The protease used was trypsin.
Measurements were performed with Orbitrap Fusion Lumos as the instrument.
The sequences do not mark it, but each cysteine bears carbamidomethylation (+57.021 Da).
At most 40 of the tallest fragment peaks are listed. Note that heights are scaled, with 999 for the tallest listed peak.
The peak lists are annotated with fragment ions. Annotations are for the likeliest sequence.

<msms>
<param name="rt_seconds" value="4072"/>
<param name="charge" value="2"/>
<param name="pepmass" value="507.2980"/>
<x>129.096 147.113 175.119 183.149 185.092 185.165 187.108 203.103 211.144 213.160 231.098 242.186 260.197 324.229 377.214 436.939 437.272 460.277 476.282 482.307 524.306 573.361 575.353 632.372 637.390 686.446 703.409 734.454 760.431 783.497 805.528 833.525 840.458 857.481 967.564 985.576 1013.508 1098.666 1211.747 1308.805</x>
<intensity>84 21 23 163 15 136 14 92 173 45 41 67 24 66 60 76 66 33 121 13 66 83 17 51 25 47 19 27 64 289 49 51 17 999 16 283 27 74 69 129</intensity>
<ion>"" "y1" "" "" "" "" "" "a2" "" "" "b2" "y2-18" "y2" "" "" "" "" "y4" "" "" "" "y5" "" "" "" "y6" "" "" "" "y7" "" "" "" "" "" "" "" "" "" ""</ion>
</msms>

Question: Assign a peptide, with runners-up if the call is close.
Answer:
  TEPLIAEIK | 0.99
Probably mixed in: IVPIIKPGAGVVTTR, charge 3, m/z 507.66; its peaks: 175.119: y1, 213.160: b2, 377.214: y3, 476.282: y4, 575.353: y5, 632.372: y6, 703.409: y7, 760.431: y8, 857.481: y9, 985.576: y10, 1098.666: y11, 1211.747: y12, 1308.805: y13